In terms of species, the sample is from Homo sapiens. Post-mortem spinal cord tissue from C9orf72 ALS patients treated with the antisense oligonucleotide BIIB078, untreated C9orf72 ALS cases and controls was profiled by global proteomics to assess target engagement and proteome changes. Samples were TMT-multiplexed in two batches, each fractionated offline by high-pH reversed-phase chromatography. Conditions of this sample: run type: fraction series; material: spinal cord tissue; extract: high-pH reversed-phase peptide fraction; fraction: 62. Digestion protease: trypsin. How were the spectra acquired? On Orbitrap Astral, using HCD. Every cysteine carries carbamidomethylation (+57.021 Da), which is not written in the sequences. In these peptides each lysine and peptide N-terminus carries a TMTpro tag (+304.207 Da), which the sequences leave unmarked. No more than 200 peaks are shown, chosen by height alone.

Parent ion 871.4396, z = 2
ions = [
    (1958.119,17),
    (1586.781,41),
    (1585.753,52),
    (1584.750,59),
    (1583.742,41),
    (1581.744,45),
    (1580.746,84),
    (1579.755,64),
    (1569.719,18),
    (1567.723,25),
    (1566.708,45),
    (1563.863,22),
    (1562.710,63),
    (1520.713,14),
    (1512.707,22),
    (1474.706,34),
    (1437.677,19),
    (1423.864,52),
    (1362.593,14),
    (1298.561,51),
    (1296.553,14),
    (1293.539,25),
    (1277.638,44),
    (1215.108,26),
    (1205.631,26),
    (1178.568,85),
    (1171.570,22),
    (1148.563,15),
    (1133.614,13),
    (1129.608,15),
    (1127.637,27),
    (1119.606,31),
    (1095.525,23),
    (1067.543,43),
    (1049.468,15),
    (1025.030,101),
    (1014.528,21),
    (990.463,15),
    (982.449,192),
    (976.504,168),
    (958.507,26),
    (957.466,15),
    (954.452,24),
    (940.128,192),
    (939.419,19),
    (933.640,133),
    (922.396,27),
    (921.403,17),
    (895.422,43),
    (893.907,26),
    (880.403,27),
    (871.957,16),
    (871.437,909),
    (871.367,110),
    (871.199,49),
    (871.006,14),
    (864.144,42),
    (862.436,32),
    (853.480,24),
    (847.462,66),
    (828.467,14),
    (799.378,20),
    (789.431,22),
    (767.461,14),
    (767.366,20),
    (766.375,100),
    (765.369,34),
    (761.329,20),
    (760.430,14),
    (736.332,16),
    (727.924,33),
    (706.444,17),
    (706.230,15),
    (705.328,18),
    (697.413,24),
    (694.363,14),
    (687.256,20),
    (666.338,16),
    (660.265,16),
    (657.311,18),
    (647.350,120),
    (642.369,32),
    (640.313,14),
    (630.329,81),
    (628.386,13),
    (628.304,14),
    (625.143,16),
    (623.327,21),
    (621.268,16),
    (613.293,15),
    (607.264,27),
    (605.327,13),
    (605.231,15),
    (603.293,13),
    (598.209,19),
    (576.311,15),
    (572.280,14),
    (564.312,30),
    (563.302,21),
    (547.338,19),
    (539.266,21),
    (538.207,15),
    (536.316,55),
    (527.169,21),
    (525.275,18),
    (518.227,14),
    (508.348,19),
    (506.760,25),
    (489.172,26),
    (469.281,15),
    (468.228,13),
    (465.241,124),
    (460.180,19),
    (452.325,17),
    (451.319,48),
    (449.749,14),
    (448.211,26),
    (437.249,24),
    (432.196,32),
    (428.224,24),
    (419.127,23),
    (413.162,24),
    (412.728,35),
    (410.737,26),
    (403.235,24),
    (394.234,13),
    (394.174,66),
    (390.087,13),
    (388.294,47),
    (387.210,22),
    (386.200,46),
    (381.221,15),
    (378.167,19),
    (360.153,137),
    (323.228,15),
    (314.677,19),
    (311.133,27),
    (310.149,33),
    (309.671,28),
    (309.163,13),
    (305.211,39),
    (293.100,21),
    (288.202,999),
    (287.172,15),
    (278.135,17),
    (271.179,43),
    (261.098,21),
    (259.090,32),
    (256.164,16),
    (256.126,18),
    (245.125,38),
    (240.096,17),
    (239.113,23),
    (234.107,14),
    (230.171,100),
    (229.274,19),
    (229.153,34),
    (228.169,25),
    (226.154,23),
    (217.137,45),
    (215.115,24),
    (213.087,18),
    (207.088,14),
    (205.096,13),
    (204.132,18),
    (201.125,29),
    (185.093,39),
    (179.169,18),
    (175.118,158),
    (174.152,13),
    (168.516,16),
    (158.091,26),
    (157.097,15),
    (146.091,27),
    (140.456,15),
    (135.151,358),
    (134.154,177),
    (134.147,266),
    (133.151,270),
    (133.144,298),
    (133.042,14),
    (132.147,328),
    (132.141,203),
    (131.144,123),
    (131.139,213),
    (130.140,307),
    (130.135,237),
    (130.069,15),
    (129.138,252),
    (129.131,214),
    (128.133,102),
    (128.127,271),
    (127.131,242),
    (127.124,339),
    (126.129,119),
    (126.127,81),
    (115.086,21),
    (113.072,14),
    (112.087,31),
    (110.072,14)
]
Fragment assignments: 175.118 is y1 +R, 288.202 is y2 +L, 403.235 is y3 +D, 647.350 is y5 +PF, 760.430 is y6 +L, 847.462 is y7 +S, 976.504 is y8 +E, 1178.568 is y10 +SD, 1277.638 is y11 +V, 465.241 is b1 +C, 564.312 is b2 +V, 766.375 is b4 +SD, 895.422 is b5 +E, 982.449 is b6 +S, 1095.525 is b7 +L, 158.091 is y1-NH3, 271.179 is y2-NH3, 386.200 is y3-NH3, 630.329 is y5-NH3, 958.507 is y8-H2O, 437.249 is a1, 536.316 is a2, 954.452 is a6, 862.436 is precursor-H2O^2, 871.437 is precursor^2, 201.125 is internal-SL, 360.153 is internal-PFD, 112.087 is imm. R-NH3, 133.042 is imm. C(cam), 305.211 is whole tag, 126.127 is reporter ion, 126.129 is reporter ion, 127.124 is reporter ion, 127.131 is reporter ion, 128.127 is reporter ion, 128.133 is reporter ion, 129.131 is reporter ion, 129.138 is reporter ion, 130.135 is reporter ion, 130.140 is reporter ion, 131.139 is reporter ion, 131.144 is reporter ion, 132.141 is reporter ion, 132.147 is reporter ion, 133.144 is reporter ion, 133.151 is reporter ion, 134.147 is reporter ion, 134.154 is reporter ion, 135.151 is reporter ion
Candidate sequences:
* CVSDESLPFDLR [very high, 99%]
Modified residues: only the fixed ones
Error: -1.8 ppm
Matched intensity: 66%
Protein's organism: Homo sapiens
Observed mass: 1740.865 Da